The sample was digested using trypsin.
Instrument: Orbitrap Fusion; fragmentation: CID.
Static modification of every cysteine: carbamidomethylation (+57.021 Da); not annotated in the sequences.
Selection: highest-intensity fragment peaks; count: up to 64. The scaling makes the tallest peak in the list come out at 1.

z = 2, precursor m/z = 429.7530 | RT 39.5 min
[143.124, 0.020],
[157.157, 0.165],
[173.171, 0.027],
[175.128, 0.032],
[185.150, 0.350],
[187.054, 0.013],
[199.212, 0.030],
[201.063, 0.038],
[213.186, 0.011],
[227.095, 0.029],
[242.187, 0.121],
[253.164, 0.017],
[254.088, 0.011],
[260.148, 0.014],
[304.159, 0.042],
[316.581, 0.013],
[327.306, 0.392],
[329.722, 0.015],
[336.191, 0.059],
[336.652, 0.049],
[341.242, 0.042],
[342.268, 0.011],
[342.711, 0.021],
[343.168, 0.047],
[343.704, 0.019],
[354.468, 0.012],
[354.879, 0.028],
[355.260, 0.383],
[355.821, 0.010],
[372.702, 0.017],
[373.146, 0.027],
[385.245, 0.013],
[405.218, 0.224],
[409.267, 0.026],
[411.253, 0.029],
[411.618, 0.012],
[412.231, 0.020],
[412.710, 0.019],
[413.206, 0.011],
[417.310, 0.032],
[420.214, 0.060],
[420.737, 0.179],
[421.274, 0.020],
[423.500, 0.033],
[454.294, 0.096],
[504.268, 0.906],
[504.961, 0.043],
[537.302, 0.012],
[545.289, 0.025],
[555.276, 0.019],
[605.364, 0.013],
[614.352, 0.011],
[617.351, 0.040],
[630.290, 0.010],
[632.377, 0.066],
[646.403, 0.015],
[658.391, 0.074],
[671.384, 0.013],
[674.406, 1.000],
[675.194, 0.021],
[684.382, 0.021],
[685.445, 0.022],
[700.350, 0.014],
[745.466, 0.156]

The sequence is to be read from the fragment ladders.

The precursor, m/z 429.7530 with charge state 2+, has neutral mass 857.491 Da.

y ions: C-terminus first, starting mass water plus a proton (19.018):
y2 304.159: +285.141 = possibly E + R, or V + W (order not shown)
y4 504.268: +200.109 = possibly L/I + S, or T + V (order not shown)
y5 617.351: +113.083 = L/I
Step from the last y ion to MH+: 241.15 = possibly L/I + Q (order not shown)

b series | from N-terminus | start H+ (1.007):
b(n) 454.294: +453.287 = a gap (residues unknown)
b(n) 684.382: +230.088 = possibly E + T (order not shown)
What remains between the final b ion and the whole peptide (MH+, less water)? 156.11 = R

Joining the ladders at b 454.294 and y 504.268: 99.06 = V
Joining the ladders at b 454.294 and y 304.159: 101.05 = T
Joining the ladders at b 684.382 and y 304.159: 129.03 = E

The steps fix [241.15 Da]LVTER, where a mass stands for residues that they leave open. L stands for leucine or isoleucine, which have the same mass.

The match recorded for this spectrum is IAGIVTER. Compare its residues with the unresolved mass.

IAG weighs 241.143, for the gap of 241.15.
Its calculated mass is 857.497 Da, and the precursor gives 857.491.

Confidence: 99%
Peak annotations: y2 at 304.159, precursor-H2O++ at 420.737, b5 at 454.294, y4 at 504.268, y5 at 617.351, b7 at 684.382